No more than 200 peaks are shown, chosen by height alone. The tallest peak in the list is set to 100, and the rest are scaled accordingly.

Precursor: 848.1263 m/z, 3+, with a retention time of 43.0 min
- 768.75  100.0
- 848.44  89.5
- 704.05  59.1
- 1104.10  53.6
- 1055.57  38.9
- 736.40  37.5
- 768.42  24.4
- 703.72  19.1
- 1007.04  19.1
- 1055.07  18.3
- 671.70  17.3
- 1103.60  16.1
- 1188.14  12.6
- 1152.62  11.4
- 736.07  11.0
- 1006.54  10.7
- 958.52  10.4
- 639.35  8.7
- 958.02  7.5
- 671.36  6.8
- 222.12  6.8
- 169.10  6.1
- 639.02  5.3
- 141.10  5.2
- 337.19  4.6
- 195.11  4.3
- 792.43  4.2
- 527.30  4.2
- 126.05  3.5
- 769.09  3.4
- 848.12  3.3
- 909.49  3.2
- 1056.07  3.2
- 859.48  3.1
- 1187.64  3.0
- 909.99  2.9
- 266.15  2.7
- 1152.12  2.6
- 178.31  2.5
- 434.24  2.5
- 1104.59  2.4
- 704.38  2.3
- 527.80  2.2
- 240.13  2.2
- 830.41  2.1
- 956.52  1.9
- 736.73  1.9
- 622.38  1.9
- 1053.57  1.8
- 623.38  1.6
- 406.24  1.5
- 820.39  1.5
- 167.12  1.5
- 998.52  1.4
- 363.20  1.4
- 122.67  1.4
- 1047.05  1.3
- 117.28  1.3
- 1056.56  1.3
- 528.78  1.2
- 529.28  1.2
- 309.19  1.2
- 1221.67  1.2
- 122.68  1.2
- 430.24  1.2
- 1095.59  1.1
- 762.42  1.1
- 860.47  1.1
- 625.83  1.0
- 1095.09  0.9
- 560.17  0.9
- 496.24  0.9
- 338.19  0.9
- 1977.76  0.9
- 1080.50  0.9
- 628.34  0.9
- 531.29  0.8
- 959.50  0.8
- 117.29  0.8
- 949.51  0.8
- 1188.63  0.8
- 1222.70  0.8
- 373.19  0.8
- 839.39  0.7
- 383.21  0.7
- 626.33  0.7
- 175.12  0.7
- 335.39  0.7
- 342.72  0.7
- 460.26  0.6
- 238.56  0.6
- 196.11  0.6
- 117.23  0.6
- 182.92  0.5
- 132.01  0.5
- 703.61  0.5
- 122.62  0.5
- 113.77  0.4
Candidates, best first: {"APAPPPPPPASNRAPAPPPPPPAPGAR": 0.99}
Precursor mass error: -1.3 ppm
Backbone bonds with an ion: 14 of 26
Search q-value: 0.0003
Precursor neutral mass: 2541.357 Da
Peaks accounted for: y22 2+ iso1 = 1055.57; b16-H2O 2+ = 736.40; y24 3+ = 768.42; y21 2+ iso1 = 1007.04; y22 2+ = 1055.07; y23 2+ = 1103.60; y21 2+ = 1006.54; y20 2+ iso1 = 958.52; y20 2+ = 958.02; b3-H2O = 222.12; b2 = 169.10; a2 = 141.10; b4 = 337.19; y11 2+ = 527.30; p 3+ = 848.12; y19 2+ = 909.49; y22 2+ iso2 = 1056.07; y9 = 859.48; y25 2+ = 1187.64; y19 2+ iso1 = 909.99; int(PAP) = 266.15; y24 2+ = 1152.12; b5 = 434.24; y11 2+ iso1 = 527.80; b3 = 240.13; y10 = 956.52; y11 = 1053.57; a5 = 406.24; int(PAPP) = 363.20; a4 = 309.19; y13 = 1221.67; y9 2+ = 430.24; y23-NH3 2+ iso1 = 1095.59; y8 = 762.42; b13 2+ = 625.83; y23-NH3 2+ = 1095.09; b4 iso1 = 338.19; b7 = 628.34; b6 = 531.29; y20-NH3 2+ = 949.51; y4-NH3 = 383.21; b13 2+ iso1 = 626.33; y1 = 175.12; int(PAPPP) = 460.26

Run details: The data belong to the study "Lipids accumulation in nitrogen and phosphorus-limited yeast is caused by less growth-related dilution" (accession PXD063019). The study covers Yarrowia lipolytica and Rhodotorula toruloides. Sample details: strain: IFO0880; material: cells; method: label-free data-dependent acquisition, Orbitrap Fusion Lumos. Protease used: trypsin. Fragment ions were generated by HCD.